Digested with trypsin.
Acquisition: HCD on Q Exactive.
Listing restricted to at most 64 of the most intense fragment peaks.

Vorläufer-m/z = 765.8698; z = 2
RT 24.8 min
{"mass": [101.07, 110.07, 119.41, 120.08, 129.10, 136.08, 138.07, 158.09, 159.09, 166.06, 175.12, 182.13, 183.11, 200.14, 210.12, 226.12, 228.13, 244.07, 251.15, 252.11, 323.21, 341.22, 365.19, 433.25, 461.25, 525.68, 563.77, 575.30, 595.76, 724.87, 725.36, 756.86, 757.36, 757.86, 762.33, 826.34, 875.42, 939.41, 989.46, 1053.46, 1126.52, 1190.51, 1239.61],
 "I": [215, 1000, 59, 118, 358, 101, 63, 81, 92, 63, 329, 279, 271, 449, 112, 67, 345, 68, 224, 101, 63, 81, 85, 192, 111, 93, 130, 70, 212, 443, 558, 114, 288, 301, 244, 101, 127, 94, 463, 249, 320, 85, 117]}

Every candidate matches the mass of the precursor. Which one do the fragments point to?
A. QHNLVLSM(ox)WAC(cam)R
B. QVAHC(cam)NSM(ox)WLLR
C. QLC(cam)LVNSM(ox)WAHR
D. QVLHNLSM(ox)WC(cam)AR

The answer is D.

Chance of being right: 99%
Annotation: immonium H = 110.07; y(8)-CH4SO = 989.46; a(2) = 200.14; b(2) = 228.13; y(1) = 175.12; y(9)-CH4SO = 1126.52; prec-NH3²⁺ iso1 = 757.86; prec-NH3²⁺ = 757.36; y(8) = 1053.46; y(6)-CH4SO = 762.33; int(LH) = 251.15; a(1) = 101.07; y(9)²⁺ = 595.76; y(9)-CH4SO²⁺ = 563.77; y(7)-CH4SO = 875.42; y(10)-CH4SO = 1239.61; prec-H2O²⁺ = 756.86; b(2)-H2O = 210.12; b(4)-NH3 = 461.25; int(HN) = 252.11; y(6) = 826.34; y(7) = 939.41; immonium W = 159.09; y(9) = 1190.51; int(LHN) = 365.19; y(1)-NH3 = 158.09; b(3) = 341.22; b(5)-NH3 = 575.30; b(3)-H2O = 323.21